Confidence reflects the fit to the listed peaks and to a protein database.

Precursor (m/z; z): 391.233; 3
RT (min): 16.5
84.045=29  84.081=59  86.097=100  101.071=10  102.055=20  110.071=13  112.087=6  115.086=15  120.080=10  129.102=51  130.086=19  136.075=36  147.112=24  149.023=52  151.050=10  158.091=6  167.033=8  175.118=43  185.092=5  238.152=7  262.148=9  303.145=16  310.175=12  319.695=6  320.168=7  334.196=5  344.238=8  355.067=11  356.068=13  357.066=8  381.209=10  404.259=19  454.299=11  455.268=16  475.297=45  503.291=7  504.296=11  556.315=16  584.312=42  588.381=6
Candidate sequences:
1) GRLQEIATKR | 0.99
Modifications: none
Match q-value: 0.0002
Neutral mass: 1170.677 Da
Order taken from the database: G1-Q4, T8-K9
Labelled peaks:
| m/z | ion |
|---|---|
| 175.118 | y1 |
| 404.259 | y3 |
| 475.297 | y4 |
| 238.152 | y4(2+) |
| 588.381 | y5 |
| 455.268 | b4 |
| 584.312 | b5 |
| 158.091 | y1-NH3 |
| 556.315 | a5 |
| 84.045 | imm(E-H2O) |
| 84.081 | imm(K-NH3) |
| 86.097 | imm(L/I) |
| 101.071 | imm(Q) |
| 102.055 | imm(E) |
| 112.087 | imm(R-NH3) |

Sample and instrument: Source organism: Nitrospira moscoviensis. Recorded for this sample: run type: fraction series; strain: M-1; genome: NZ_CP011801.1; material: cells; medium: NOB mineral salts medium with nitrite; setting: membrane bioreactor, steady state; extract: soluble protein fraction, high pH reversed-phase fractionated; fraction: high pH fraction 3. The proteins had been digested by trypsin. The mass spectrometer used for acquisition was Q Exactive.